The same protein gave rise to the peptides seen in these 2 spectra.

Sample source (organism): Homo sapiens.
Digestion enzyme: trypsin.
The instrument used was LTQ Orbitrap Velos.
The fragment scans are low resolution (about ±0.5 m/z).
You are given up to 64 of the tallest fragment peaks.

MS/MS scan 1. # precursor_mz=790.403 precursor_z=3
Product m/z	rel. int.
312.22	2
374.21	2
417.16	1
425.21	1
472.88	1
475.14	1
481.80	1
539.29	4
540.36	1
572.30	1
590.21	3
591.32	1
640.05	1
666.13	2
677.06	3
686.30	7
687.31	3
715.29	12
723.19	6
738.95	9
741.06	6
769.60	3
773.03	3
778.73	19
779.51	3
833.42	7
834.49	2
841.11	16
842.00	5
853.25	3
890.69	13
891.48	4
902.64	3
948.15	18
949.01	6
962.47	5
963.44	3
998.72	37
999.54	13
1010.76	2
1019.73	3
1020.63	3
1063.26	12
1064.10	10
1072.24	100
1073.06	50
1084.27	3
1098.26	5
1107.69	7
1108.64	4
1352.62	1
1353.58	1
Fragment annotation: y3 (425.21) | y4 (539.29) | y5 (686.30) | y6 (833.42) | y7 (962.47) | y10 (1352.62) | y10^2 (677.06) | y11^2 (741.06) | y13^2 (841.11) | y14^2 (890.69) | y15^2 (948.15) | y16^2 (998.72) | y16^3 (666.13) | y17^2 (1072.24) | y17^3 (715.29) | y18^2 (1107.69) | y18^3 (738.95) | b3 (374.21) | b5 (590.21) | b18^2 (1098.26) | y17-H2O^2 (1063.26) | y4 iso1 (540.36) | b5 iso1 (591.32) | y5 iso1 (687.31) | y6 iso1 (834.49) | y7 iso1 (963.44) | y10 iso1 (1353.58)
Best candidate: [Acetyl]-LAFTDVSIKNFEEFFNLHR [fairly high]

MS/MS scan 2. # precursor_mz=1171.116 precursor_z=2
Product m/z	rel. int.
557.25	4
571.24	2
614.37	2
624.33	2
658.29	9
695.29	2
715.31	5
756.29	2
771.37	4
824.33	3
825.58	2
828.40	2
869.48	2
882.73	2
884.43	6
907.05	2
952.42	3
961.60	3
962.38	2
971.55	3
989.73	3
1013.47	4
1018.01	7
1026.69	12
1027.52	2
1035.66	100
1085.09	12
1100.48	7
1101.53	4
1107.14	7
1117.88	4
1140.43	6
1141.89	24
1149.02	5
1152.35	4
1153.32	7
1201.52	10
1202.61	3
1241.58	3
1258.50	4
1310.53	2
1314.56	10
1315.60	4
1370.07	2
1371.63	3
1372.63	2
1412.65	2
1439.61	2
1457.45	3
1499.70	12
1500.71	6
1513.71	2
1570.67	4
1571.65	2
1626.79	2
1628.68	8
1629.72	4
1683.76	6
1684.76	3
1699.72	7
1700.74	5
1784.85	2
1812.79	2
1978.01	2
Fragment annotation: y4 (557.25) | y5 (658.29) | y6 (771.37) | y7 (884.43) | y8 (1013.47) | y9 (1100.48) | y10 (1201.52) | y11 (1314.56) | y12 (1499.70) | y13 (1628.68) | y14 (1699.72) | y17^2 (1035.66) | y18^2 (1085.09) | b10 (1140.43) | b11 (1241.58) | b14 (1570.67) | b15 (1683.76) | b16 (1784.85) | y17-H2O^2 (1026.69) | b7-H2O (695.29) | b8-H2O (824.33) | b12-H2O (1310.53) | b13-H2O (1439.61) | y9 iso1 (1101.53) | y10 iso1 (1202.61) | y11 iso1 (1315.60) | y12 iso1 (1500.71) | b14 iso1 (1571.65) | y13 iso1 (1629.72) | b15 iso1 (1684.76) | y14 iso1 (1700.74)
Best candidate: ATVPC[Carbamidomethyl]LAEK[Carbamidomethyl]LTSELITHIC[Carbamidomethyl]K [fairly high]

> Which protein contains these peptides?
Interferon-induced GTP-binding protein Mx1 (MX1, P20591).

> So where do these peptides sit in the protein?
ATVPCLAEKLTSELITHICK (318-337), LAFTDVSIKNFEEFFNLHR (482-500).

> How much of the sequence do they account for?
The protein has 662 residues and they cover 39 of them (6%).